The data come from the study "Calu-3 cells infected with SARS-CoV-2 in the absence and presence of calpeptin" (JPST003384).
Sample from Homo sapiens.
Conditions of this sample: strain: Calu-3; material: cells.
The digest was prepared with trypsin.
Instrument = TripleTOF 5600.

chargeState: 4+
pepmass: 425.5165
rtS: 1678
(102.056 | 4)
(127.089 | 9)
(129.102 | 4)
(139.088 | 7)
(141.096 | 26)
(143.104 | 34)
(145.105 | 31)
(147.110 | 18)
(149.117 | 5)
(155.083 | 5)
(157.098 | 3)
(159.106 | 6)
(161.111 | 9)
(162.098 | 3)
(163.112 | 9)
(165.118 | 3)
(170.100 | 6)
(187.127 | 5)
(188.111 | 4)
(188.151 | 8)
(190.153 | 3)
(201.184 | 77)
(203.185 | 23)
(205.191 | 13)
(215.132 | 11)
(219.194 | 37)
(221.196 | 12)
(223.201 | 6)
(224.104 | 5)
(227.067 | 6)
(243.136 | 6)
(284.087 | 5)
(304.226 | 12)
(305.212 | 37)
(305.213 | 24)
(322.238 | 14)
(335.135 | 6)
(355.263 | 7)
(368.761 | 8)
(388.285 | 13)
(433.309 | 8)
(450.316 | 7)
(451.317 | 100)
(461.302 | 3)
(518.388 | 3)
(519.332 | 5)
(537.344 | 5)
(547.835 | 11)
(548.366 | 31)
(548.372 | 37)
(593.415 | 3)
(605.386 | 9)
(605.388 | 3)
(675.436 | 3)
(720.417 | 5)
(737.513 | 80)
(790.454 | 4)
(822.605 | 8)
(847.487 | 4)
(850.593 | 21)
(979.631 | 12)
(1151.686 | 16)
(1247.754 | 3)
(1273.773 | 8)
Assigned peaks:
451.317	y1
737.513	b1
548.372	y2
305.212	cleaved tag
850.593	b2
1151.686	b5
979.631	b3
547.835	b4(2+)
822.605	a2
433.309	y1-18
720.417	y4
102.056	E immonium
605.388	y3
Proposed peptide: (itraq8)-K(itraq8)LEDGPK(itraq8) 99%
Mods: an iTRAQ 8-plex tag on the N-terminus, an iTRAQ 8-plex tag on K1 and an iTRAQ 8-plex tag on K7 | Theoretical neutral mass: 1698.0444 Da | Error: -4.4 ppm | Cleavages seen: 6 of 6 | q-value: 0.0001 | Measured neutral mass: 1698.037 Da | Residues whose order the peaks leave open: none